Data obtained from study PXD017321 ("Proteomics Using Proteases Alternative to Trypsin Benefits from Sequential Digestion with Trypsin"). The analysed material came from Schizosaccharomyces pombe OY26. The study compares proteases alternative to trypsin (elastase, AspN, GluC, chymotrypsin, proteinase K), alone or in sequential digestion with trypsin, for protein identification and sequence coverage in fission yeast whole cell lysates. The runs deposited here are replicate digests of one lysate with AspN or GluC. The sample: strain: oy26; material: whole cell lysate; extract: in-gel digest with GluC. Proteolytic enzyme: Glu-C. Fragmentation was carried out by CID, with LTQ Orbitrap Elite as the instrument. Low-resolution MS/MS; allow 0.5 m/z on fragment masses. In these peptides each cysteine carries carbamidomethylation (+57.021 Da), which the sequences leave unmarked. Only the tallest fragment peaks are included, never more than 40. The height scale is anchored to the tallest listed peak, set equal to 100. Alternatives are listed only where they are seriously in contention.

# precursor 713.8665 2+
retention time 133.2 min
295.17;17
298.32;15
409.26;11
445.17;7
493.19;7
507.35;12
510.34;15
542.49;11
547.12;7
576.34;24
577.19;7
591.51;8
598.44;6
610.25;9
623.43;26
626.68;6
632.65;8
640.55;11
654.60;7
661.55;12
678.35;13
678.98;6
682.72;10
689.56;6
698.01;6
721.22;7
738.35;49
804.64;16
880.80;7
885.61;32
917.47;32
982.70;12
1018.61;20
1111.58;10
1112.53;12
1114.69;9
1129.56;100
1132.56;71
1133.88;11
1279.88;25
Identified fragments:
ion	m/z
y2	295.17
b3	298.32
y3	409.26
y4-NH3	493.19
y4	510.34
b5	542.49
y5	623.43
a6	661.55
b6	689.56
y6-NH3	721.22
y6	738.35
b7	804.64
y7	885.61
b8	917.47
b9	1018.61
y9-H2O	1111.58
y9-NH3	1112.53
b10-H2O	1114.69
y9	1129.56
b10	1132.56
b11	1279.88
Potential peptides:
- ALLPFFDLTNFE | near certain, 99%
Modifications: none
Error: +0.3 ppm
Explained intensity: 74%
Source protein: Histidine biosynthesis bifunctional protein his7 (his7, O59667)
Position in protein: 2-13
Measured neutral mass: 1425.718 Da